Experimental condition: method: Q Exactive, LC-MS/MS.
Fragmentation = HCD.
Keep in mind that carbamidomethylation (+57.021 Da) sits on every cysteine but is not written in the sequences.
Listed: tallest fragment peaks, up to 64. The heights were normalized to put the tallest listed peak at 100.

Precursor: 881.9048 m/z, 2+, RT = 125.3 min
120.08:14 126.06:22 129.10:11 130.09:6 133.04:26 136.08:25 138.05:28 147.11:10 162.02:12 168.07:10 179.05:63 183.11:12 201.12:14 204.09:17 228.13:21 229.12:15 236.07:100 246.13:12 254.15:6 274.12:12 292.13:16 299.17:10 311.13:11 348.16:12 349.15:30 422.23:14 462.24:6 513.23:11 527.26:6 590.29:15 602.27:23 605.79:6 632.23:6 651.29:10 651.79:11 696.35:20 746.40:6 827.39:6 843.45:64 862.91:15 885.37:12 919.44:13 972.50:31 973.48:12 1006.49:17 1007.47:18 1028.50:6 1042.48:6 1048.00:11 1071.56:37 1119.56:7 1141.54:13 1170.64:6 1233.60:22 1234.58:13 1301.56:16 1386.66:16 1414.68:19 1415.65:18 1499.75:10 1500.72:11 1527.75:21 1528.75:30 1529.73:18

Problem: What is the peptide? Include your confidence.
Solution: IDDDANLERVCLLGC [0.90]

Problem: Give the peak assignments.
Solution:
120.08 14 unknown
126.06 22 unknown
129.10 11 unknown
130.09 6 unknown
133.04 26 imm C(cam)
136.08 25 unknown
138.05 28 unknown
147.11 10 unknown
162.02 12 unknown
168.07 10 unknown
179.05 63 y1
183.11 12 unknown
201.12 14 a2
204.09 17 unknown
228.13 21 unknown
229.12 15 b2
236.07 100 y2
246.13 12 unknown
254.15 6 unknown
274.12 12 unknown
292.13 16 unknown
299.17 10 internal ANL
311.13 11 unknown
348.16 12 unknown
349.15 30 y3
422.23 14 unknown
462.24 6 y4
513.23 11 b9-NH3(2+)
527.26 6 unknown
590.29 15 unknown
602.27 23 unknown
605.79 6 unknown
632.23 6 unknown
651.29 10 b11(2+)
651.79 11 b11(2+) 13C
696.35 20 unknown
746.40 6 unknown
827.39 6 unknown
843.45 64 unknown
862.91 15 unknown
885.37 12 unknown
919.44 13 unknown
972.50 31 unknown
973.48 12 unknown
1006.49 17 y8
1007.47 18 unknown
1028.50 6 unknown
1042.48 6 b9
1048.00 11 unknown
1071.56 37 unknown
1119.56 7 y9
1141.54 13 b10
1170.64 6 unknown
1233.60 22 y10
1234.58 13 unknown
1301.56 16 b11
1386.66 16 a12
1414.68 19 b12
1415.65 18 unknown
1499.75 10 a13
1500.72 11 unknown
1527.75 21 b13
1528.75 30 b13 13C
1529.73 18 unknown

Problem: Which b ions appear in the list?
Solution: b2, b9, b10, b11, b12 and b13.

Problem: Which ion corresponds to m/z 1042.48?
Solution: At m/z 1042.48 the ion is b9, which denotes the first 9 residues (IDDDANLER), charge 1+.

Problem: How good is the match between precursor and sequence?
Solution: The mass error is -4.3 ppm, as the calculated m/z is 881.9086.